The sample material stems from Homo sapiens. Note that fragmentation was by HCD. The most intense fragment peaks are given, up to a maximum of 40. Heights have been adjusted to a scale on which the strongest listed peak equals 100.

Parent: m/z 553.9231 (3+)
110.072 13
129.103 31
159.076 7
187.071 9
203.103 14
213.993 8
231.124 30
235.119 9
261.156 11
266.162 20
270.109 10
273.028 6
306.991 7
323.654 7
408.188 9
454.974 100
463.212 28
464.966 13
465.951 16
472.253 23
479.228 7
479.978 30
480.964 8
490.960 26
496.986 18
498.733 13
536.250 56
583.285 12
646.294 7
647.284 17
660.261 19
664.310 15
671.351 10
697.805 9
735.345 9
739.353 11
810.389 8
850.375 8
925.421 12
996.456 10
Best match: KHPGDFGADAQGAM(ox)NK
Est. probability: 0.99
Formula: C69H106N22O24S | Calculated mass: 1658.7471 Da | Bond coverage: 9 of 15
Ion assignments: 110.072 = immonium H; 129.103 = y1-H2O; 261.156 = y2; 266.162 = b2; 270.109 = internal-PGD; 408.188 = y3; 463.212 = b9++; 472.253 = y5-CH4SO; 479.228 = y4; 498.733 = b10++; 536.250 = y5; 647.284 = y6-NH3; 664.310 = y6; 671.351 = y7-CH4SO; 697.805 = y14++; 735.345 = y7; 739.353 = b7; 810.389 = b8; 850.375 = y8; 925.421 = b9; 996.456 = b10